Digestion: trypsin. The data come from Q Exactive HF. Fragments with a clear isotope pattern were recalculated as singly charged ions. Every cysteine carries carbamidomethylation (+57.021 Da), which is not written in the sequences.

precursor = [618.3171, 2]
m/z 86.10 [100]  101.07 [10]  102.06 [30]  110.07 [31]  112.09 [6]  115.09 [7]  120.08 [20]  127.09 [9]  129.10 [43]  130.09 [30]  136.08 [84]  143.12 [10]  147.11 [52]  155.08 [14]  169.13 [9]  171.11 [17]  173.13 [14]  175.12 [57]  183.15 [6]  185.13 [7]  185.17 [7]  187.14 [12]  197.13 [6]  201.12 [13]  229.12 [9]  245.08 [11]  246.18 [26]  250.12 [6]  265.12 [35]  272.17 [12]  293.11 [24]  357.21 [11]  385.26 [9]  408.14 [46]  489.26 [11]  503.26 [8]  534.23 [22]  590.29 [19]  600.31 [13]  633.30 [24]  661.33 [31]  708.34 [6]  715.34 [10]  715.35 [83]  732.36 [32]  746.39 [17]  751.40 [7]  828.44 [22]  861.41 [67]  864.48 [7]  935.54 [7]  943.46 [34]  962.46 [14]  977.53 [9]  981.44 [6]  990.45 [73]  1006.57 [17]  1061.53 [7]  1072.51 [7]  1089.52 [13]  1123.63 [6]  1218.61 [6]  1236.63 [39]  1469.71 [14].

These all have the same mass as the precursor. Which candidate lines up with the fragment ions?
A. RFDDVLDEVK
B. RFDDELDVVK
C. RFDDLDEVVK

(A)
Ion matches (b and y): 8 for A, 5 for B and 5 for C.

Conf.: 99%
Ion assignments: Imm-L/I = 86.10, Imm-E = 102.06, Imm-R-NH3 = 112.09, Imm-F = 120.08, y1-H2O = 129.10, y1-NH3 = 130.09, y1 = 147.11, y2 = 246.18, y3-H2O = 357.21, b4 = 534.23, b5 = 633.30, b6 = 746.39, b7 = 861.41, a8 = 962.46, b8 = 990.45, a9 = 1061.53, b9 = 1089.52